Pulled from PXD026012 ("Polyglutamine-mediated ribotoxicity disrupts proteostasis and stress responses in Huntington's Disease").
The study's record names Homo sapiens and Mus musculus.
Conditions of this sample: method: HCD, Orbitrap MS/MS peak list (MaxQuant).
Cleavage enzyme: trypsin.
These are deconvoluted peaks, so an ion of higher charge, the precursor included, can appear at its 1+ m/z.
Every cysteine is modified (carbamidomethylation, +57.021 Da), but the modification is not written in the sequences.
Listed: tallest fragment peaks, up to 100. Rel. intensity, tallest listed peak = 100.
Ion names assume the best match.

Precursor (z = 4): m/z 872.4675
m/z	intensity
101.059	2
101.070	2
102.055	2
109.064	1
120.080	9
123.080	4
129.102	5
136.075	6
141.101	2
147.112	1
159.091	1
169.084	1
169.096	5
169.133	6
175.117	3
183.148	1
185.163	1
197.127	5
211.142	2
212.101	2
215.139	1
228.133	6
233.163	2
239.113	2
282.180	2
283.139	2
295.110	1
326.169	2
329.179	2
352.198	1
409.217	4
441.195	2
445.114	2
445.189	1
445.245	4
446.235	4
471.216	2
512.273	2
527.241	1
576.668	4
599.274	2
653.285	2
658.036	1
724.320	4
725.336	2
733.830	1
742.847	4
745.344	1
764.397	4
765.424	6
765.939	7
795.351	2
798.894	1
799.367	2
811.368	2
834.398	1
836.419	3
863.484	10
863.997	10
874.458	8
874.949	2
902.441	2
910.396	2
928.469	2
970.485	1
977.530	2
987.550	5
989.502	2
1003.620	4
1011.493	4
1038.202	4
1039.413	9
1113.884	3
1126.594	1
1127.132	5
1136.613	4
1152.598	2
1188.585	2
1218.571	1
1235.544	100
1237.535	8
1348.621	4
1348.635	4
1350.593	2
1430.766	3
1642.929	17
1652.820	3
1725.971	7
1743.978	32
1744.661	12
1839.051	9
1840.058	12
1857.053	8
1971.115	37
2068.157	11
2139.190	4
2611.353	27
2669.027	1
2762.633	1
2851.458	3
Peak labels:
* 175.12 = y1
* 409.22 = y3
* 653.29 = y5
* 724.32 = y6
* 795.35 = y7
* 910.40 = y8
* 1039.41 = y9
* 1235.54 = y11
* 1348.64 = y12
* 239.11 = b2
* 352.20 = b3
* 1003.62 = b9
* 1430.77 = b13
* 765.42 = b14²⁺
* 1642.93 = b15
* 1743.98 = b16
* 1857.05 = b17
* 1971.12 = b18
* 2068.16 = b19
* 2139.19 = b20
* 970.49 = y18-H2O²⁺
* 1725.97 = b16-H2O
* 863.48 = b16-H2O²⁺
* 864.00 = b16-NH3²⁺
* 1839.05 = b17-H2O
* 1840.06 = b17-NH3
* 977.53 = b18-NH3²⁺
* 141.10 = int(PA-CO)
* 169.10 = int(PA)
* 169.13 = int(PV-CO)
* 183.15 = int(LP-CO)
* 197.13 = int(PV)
* 211.14 = int(LP)
* 212.10 = int(NP)
* 215.14 = int(LT)
* 228.13 = int(QV)
* 282.18 = int(PAL)
* 283.14 = int(NPA)
* 326.17 = int(IPD)
* 329.18 = int(TIN)
* 441.20 = int(PVED)
* 527.24 = int(PDSQV)
* 101.07 = immonium Q
* 102.06 = immonium E
* 136.08 = immonium Y
Proposed peptide: THLLSKLPIPDSQVLTINPALPVEDAAEDYAR (0.99)
Mass error: +0.1 ppm
Intensity explained: 66%
Cleavages seen: 19 of 31
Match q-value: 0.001
Source protein: 6-phosphogluconolactonase (Pgls, Q9CQ60)
Organism: Mus musculus
Measured neutral mass: 3485.841 Da